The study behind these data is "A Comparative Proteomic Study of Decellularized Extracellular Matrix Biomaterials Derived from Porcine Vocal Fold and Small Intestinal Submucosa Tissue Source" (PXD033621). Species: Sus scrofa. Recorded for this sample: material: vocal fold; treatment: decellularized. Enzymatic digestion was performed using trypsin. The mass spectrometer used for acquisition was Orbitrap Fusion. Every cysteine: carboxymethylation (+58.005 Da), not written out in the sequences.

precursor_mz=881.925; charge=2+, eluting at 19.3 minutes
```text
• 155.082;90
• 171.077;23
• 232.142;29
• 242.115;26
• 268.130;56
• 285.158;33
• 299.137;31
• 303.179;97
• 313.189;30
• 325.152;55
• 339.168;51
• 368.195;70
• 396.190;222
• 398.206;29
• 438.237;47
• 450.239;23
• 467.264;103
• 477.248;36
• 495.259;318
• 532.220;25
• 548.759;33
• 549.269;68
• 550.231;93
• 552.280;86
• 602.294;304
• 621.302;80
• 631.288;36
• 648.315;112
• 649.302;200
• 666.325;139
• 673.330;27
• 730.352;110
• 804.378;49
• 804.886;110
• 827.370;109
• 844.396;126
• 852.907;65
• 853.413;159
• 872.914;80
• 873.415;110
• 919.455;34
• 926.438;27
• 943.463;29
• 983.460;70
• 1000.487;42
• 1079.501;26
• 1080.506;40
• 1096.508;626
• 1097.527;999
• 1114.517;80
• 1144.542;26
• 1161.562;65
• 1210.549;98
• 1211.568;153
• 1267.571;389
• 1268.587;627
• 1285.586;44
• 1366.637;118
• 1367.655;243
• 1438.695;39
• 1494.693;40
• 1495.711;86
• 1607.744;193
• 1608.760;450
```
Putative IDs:
  GPP[+15.9949]GAVGNPGVNGAP[+15.9949]GEAGR, medium, 75%
Explained peaks: {"b2": 155.082, "int. P[+15.9949]G": 171.077, "y2": 232.142, "int. P[+15.9949]GA": 242.115, "b3": 268.130, "int. GAVG": 285.158, "int. GAP[+15.9949]G": 299.137, "y3": 303.179, "b4": 325.152, "int. PP[+15.9949]GA": 339.168, "a5": 368.195, "b5": 396.190, "int. P[+15.9949]GAVG": 398.206, "int. PP[+15.9949]GAV": 438.237, "a6": 467.264, "b6-H2O": 477.248, "b6": 495.259, "y12^2": 549.269, "b7": 552.280, "y6": 602.294, "b8-H2O": 648.315, "b8-NH3": 649.302, "b8": 666.325, "y7": 673.330, "y8": 730.352, "y18^2": 804.886, "y9-NH3": 827.370, "y9": 844.396, "y19^2": 853.413, "precursor-H2O^2": 872.914, "precursor-NH3^2": 873.415, "b11": 919.455, "y10-NH3": 926.438, "y10": 943.463, "y11-NH3": 983.460, "y11": 1000.487, "y12-NH3": 1080.506, "y12": 1097.527, "b14-NH3": 1144.542, "b14": 1161.562, "y13": 1211.568, "y14": 1268.587, "y15": 1367.655, "y16": 1438.695, "y17": 1495.711, "y18": 1608.760}